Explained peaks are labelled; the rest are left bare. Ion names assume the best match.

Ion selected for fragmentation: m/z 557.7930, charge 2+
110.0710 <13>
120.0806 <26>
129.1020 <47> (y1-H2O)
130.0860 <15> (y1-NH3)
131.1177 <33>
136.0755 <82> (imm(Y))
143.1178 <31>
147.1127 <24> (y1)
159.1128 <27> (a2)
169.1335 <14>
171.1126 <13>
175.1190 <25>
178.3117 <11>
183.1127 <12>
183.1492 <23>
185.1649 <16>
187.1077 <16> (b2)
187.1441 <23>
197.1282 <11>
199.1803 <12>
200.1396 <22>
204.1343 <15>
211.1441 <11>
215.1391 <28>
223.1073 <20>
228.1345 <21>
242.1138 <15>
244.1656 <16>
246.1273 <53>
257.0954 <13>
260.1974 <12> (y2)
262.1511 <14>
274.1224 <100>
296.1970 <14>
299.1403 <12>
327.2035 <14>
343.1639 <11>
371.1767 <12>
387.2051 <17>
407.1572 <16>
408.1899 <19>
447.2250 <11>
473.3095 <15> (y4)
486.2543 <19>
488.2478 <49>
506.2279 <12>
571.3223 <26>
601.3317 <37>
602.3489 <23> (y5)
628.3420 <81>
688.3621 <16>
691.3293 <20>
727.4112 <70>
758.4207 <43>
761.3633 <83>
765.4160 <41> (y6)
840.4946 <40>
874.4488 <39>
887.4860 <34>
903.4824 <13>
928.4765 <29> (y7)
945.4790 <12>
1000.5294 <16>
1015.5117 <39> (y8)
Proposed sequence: VSYYENVIK
Conf.: 99%
Alternatives: none found
Modified residues: none; Formula: C52H79N11O16; Explained intensity: 22%; Bond coverage: 7 of 8; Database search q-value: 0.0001; Species: Homo sapiens; Measured neutral mass: 1113.571 Da; Stretches of unproven order: N6-V7
Another precursor seems to contribute: IC[+57.0215]IVGPNGVGK/2 at m/z 557.31, with 204.1343 y2, 274.1224 b2, 387.2051 b3, 571.3223 y6, 628.3420 y7, 727.4112 y8, 840.4946 y9, 1000.5294 y10

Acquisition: Sample species: Homo sapiens. Sample details: strain: HEK293T; material: cells; genotype: overexpression of Flag-tagged Amuc_2172; treatment: bait: Flag-Amuc_2172; extract: anti-Flag immunoprecipitation. Peptides were generated by digestion with trypsin. Tandem mass spectra were obtained on Orbitrap Fusion Lumos by means of HCD fragmentation.